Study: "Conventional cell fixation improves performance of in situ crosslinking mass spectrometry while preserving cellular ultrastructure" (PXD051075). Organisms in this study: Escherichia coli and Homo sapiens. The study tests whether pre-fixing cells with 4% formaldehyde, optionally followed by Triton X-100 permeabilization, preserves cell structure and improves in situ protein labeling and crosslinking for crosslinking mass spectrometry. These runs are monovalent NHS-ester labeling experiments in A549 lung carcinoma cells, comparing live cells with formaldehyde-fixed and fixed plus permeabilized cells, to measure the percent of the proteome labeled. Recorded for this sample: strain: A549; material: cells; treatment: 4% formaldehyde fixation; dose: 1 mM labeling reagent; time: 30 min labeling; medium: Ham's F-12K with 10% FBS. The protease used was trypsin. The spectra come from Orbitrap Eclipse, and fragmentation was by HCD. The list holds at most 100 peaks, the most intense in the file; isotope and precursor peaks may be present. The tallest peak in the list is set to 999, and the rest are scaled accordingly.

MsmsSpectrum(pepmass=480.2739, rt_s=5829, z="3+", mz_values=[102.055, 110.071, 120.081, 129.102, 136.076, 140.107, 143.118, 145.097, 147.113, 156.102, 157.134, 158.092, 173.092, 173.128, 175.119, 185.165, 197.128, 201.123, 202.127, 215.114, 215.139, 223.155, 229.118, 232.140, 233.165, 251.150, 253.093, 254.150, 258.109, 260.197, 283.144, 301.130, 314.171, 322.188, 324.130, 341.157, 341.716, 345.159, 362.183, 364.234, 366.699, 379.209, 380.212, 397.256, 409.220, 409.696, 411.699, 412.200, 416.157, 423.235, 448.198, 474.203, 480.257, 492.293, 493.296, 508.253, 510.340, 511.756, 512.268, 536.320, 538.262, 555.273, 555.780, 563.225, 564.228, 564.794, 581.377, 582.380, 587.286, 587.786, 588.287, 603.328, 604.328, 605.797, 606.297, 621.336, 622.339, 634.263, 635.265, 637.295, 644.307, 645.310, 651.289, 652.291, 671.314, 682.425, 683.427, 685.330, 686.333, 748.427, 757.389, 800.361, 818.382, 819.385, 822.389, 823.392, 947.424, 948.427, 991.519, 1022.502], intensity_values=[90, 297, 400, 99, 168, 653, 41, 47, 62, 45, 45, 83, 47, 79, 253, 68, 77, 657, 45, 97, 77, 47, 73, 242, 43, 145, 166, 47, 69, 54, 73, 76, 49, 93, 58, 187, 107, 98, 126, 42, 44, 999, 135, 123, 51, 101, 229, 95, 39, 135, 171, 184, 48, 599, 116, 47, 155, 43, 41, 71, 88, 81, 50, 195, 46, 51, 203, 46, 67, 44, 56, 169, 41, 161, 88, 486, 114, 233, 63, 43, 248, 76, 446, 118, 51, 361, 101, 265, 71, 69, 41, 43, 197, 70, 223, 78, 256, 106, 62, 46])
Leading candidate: C[Carbamidomethyl]K[Propionyl]ELGITALHIK
Conf.: probable, 90%
Modifications: carbamidomethylation on C1 and propionylation on K2; Precursor mass error: -1.0 ppm; Matched intensity: 17%; Backbone bonds with an ion: 10 of 11; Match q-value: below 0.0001; Protein match: Small ribosomal subunit protein uS11 (RPS14, P62263); Residues: 85-96; Organism: Homo sapiens; Measured neutral mass: 1437.800 Da; Order not shown by the fragments: C1-K2
Fragment annotation: imm. E at 102.055; imm. H at 110.071; y1-H2O at 129.102; y1 at 147.113; y2 at 260.197; y6^2+ at 341.716; b2 at 345.159; y3 at 397.256; b3 at 474.203; y4 at 510.340; y5 at 581.377; y5 isotope at 582.380; b4 at 587.286; b5 at 644.307; b5 isotope at 645.310; y6 at 682.425; y6 isotope at 683.427; b6 at 757.389